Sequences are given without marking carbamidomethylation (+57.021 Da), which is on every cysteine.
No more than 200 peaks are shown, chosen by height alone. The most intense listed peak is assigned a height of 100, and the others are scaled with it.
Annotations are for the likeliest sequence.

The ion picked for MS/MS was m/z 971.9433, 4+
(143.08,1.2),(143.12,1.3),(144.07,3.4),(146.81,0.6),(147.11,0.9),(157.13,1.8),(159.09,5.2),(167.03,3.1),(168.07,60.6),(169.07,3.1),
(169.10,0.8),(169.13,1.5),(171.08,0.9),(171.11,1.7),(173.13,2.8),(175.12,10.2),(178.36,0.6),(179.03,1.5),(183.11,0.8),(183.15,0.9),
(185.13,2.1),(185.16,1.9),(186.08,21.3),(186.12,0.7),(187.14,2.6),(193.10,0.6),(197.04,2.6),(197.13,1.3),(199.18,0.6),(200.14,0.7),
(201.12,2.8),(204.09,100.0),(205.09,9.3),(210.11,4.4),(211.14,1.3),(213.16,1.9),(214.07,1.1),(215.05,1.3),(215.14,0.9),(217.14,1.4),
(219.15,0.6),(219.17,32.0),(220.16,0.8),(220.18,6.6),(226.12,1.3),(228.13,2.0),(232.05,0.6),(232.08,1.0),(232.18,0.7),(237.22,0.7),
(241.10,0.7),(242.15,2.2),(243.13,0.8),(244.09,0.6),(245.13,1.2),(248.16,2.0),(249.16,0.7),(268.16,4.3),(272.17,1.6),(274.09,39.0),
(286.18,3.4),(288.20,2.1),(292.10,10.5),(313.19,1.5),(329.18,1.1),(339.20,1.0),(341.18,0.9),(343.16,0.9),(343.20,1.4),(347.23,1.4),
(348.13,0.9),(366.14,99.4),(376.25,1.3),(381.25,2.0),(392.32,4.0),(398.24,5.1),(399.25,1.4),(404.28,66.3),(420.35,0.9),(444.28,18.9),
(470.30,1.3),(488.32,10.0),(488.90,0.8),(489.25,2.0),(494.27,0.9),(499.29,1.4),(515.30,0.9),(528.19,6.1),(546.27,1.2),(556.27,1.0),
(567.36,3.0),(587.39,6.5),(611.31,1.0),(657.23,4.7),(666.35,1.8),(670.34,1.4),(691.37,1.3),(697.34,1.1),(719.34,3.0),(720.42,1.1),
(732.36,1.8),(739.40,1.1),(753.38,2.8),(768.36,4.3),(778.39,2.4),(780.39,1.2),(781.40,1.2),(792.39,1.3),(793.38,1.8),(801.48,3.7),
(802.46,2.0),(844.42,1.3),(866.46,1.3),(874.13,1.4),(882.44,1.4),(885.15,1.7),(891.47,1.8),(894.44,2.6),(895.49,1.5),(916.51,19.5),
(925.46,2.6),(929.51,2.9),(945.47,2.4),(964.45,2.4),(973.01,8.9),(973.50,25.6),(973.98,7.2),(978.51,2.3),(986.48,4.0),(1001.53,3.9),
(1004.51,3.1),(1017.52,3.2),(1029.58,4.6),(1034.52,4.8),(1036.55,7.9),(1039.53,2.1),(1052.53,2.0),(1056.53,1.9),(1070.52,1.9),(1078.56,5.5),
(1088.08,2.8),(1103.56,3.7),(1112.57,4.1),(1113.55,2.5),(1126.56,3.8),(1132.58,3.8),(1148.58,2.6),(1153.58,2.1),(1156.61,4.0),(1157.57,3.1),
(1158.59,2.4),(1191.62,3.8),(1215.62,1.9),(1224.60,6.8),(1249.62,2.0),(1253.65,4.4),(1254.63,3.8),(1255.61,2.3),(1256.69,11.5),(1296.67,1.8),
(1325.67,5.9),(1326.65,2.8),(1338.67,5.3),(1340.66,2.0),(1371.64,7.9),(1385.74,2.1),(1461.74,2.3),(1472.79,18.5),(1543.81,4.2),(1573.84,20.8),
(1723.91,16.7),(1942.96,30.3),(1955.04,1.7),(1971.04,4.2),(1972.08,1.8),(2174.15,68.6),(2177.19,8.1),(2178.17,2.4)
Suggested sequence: no confident match
Precursor neutral mass: 3883.744 Da

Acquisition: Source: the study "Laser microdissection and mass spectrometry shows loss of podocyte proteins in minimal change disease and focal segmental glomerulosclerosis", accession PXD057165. The sample was taken from Homo sapiens. Observational proteomic study comparing podocyte proteins in laser-microdissected glomeruli from kidney biopsies of adults with minimal change disease and primary focal segmental glomerulosclerosis against membranous nephropathy (proteinuric control) and time-zero kidney transplant biopsies (nonproteinuric control). Each case was processed and analysed separately by label-free LC-MS/MS. Conditions of this sample: material: kidney glomeruli (laser-microdissected, FFPE biopsy); clinical group: membranous nephropathy. The digest was prepared with trypsin. The data come from Q Exactive.